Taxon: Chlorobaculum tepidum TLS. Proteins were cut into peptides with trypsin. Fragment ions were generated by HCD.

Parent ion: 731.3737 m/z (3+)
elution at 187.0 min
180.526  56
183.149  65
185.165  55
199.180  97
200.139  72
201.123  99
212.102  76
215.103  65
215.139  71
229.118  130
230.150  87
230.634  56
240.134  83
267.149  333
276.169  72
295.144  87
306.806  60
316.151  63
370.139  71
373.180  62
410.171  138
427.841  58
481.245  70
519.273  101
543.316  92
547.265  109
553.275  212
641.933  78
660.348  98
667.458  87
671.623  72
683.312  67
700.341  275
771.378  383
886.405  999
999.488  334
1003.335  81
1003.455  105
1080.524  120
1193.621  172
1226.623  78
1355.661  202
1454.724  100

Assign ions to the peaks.
276.169 = y2; 553.275 = y4; 700.341 = y5; 771.378 = y6; 886.405 = y7; 999.488 = y8; 1226.623 = y10; 1355.661 = y11; 1454.724 = y12; 295.144 = b2; 410.171 = b3; 1193.621 = b10; 373.180 = y3-NH3; 683.312 = y5-NH3; 267.149 = a2; 201.123 = VT internal; 215.103 = DV internal; 229.118 = VE internal; 230.150 = TK internal; 316.151 = DVT internal

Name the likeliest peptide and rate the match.
FFDVTKVENIIDAFYNTR - 0.99

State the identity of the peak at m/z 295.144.
Assignment for m/z 295.144: b2, i.e. the first 2 residues (FF), charge 1+.

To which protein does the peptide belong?
Chloride channel, putative (CT1391, Q8KCM3), residues 501 to 518.

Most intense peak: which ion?
Ion: y7. m/z: 886.405. Corresponds to the last 7 residues (DAFYNTR), charge 1+.